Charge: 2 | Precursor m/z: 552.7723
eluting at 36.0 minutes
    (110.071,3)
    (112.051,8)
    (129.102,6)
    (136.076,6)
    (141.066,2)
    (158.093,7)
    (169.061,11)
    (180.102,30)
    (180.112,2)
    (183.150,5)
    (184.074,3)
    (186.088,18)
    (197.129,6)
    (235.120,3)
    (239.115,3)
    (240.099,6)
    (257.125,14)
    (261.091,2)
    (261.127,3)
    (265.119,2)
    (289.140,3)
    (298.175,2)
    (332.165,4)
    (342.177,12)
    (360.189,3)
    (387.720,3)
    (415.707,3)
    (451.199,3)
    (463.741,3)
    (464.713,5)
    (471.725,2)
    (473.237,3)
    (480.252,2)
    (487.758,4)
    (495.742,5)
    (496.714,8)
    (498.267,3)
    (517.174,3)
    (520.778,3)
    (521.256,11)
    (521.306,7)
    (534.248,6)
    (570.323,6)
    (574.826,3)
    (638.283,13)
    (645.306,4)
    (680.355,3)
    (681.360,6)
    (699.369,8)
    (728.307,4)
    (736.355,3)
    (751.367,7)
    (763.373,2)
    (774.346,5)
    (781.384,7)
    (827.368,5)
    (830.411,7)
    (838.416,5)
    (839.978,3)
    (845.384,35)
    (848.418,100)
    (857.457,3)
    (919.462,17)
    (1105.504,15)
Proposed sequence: NAAPLSGSKEM (firm)
Formula: C45H77N13O17S; Share of listed intensity explained: 44%; Cleavages seen: 4 of 10; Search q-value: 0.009; Measured neutral mass: 1103.530 Da; Order not fixed by the main ion series: N1-A2, S6-M11
Fragment matches: 848.418 (y8) | 186.088 (b2) | 919.462 (y9) | 257.125 (b3) | 638.283 (y6) | 169.061 (b2-NH3) | 751.367 (y7) | 158.093 (a2) | 830.411 (y8-H2O) | 240.099 (b3-NH3) | 570.323 (PLSGSK internal) | 360.189 (SGSK internal) | 415.707 (y8-H2O^2) | 239.115 (b3-H2O) | 261.091 (y2-H2O) | 298.175 (PLS internal)

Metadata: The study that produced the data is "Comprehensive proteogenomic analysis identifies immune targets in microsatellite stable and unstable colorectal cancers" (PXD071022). Biological source: Homo sapiens. Sample details: material: primary tumor tissue (rectum); clinical group: rectum adenocarcinoma; extract: HLA class I peptides (W6/32 immunoprecipitation). The samples were not digested with a protease. Analysis was carried out on Orbitrap Ascend.